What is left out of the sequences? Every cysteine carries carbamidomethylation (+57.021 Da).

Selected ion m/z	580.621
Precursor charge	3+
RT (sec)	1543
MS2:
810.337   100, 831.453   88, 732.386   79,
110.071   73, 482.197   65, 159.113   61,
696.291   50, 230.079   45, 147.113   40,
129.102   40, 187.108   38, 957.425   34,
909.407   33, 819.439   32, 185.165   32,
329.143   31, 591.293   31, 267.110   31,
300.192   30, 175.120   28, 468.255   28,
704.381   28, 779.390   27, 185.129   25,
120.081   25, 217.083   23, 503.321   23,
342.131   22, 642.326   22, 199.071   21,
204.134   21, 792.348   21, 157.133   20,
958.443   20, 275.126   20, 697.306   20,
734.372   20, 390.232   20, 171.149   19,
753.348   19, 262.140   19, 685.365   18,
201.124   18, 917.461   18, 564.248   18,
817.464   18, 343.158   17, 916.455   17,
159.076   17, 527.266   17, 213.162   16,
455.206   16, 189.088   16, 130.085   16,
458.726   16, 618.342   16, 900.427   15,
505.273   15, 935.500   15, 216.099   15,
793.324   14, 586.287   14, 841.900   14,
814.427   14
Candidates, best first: {"HESQVDNVVNDLKDK": "99%"}
Molecular formula: C72H118N22O28
Calculated mass: 1738.8486 Da
Matched intensity: 54%
Bond coverage: 11 of 14
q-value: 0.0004
Interpreted peaks:
immonium H: 110.071
y1-H2O: 129.102
y1-NH3: 130.085
y1: 147.113
y3-NH3^2: 187.108
internal ES-CO: 189.088
internal ES-H2O: 199.071
internal SQ: 216.099
internal ES: 217.083
internal DN: 230.079
y2: 262.140
b2: 267.110
internal VDN: 329.143
y3: 390.232
b8^2: 455.206
b4: 482.197
y4: 503.321
b5-NH3: 564.248
y5: 618.342
y12-NH3^2: 685.365
b6: 696.291
y6: 732.386
b7-NH3: 793.324
b7: 810.337
y7-NH3: 814.427
y7: 831.453
b8: 909.407

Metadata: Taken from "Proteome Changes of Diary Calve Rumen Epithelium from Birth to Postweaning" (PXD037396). The biological source of the sample is Bos taurus. Conditions of this sample: strain: Holstein; material: rumen epithelium. Digestion of the proteins employed trypsin. The spectra come from Q Exactive HF, and fragmentation was by HCD.